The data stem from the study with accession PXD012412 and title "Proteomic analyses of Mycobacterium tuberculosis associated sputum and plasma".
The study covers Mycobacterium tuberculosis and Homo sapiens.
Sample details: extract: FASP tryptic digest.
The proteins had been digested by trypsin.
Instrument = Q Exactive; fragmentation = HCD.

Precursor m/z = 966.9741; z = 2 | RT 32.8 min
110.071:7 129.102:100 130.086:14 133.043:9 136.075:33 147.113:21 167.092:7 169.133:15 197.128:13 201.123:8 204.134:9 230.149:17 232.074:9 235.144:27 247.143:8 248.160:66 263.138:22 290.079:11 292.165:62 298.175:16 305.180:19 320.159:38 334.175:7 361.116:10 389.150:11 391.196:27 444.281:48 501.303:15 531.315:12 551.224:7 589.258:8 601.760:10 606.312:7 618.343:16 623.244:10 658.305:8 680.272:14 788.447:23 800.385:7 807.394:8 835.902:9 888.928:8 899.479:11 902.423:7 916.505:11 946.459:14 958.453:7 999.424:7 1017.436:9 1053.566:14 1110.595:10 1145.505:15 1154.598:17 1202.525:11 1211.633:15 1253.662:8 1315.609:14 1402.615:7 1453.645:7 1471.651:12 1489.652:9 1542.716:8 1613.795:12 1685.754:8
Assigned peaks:
147.113: y1 +K
248.160: y2 +T
444.281: y4 +PV
531.315: y5 +S
618.343: y6 +S
788.447: y8 +GL
916.505: y9 +Q
1053.566: y10 +H
1154.598: y11 +T
1253.662: y12 +V
1613.795: y15 +AC(+57.02)E
807.394: y15^2+
888.928: y16^2+ +Y
320.159: b2 +(+57.02)-VY
391.196: b3 +A
551.224: b4 +C(+57.02)
680.272: b5 +E
1017.436: b8 +VTH
1145.505: b9 +Q
1202.525: b10 +G
601.760: b10^2+
1315.609: b11 +L
658.305: b11^2+
1402.615: b12 +S
1489.652: b13 +S
130.086: y1-NH3
230.149: y2-H2O
899.479: y9-NH3
999.424: b8-H2O
1471.651: b13-H2O
129.102: a1
292.165: a2
958.453: precursor-NH3^2+
169.133: internal-PV-CO
197.128: internal-PV
201.123: internal-VT
232.074: internal-AC(+57.02)
290.079: internal-C(+57.02)E
298.175: internal-PVT
361.116: internal-AC(+57.02)E
389.150: internal-C(+57.02)EV
110.071: imm. H
133.043: imm. C(cam)
136.075: imm. Y
Best hit: (+57.02)-VYAC(+57.02)EVTHQGLSSPVTK
Match confidence: possible, 60%